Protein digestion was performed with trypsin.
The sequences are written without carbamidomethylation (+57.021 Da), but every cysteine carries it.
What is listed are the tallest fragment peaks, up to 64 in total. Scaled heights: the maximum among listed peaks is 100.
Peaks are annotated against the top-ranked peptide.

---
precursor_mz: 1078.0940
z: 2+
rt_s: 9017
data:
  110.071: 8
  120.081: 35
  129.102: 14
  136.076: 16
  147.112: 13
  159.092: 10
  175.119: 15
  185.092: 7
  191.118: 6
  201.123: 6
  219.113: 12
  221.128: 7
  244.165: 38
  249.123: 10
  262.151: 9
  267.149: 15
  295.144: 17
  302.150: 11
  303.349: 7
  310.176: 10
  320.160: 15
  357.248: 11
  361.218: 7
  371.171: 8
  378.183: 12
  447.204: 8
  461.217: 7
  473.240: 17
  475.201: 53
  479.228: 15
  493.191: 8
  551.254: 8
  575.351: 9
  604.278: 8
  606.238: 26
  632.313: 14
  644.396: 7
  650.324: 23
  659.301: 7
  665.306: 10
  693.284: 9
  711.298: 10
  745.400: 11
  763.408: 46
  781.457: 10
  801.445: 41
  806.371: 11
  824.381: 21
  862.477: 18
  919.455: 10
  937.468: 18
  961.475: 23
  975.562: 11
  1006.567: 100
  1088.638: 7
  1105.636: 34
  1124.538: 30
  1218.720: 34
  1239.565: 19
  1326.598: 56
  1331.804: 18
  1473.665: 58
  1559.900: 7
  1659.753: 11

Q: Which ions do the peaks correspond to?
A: y1 +K (147.112), y2 +P (244.165), y3 +L (357.248), y6 +STV (644.396), y7 +H (781.457), y9 +PQ (1006.567), y10 +V (1105.636), y11 +L (1218.720), y12 +L (1331.804), y14 +DL (1559.900), b2 +AF (219.113), b3 +T (320.160), b6 +FED (711.298), b7 +L (824.381), b8 +L (937.468), y1-18 (129.102), b3-18 (302.150), b6-18 (693.284), b7-18 (806.371), b8-18 (919.455), a2 (191.118), int. TFED (493.191), int. PQHST (551.254), int. PQHSTV (650.324), H immonium (110.071), F immonium (120.081)

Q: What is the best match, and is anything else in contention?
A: AFTFEDLLLVPQHSTVLPK (confident)

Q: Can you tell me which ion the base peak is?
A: Ion y9 is the peak at m/z 1006.567: the last 9 residues (PQHSTVLPK), charge 1+.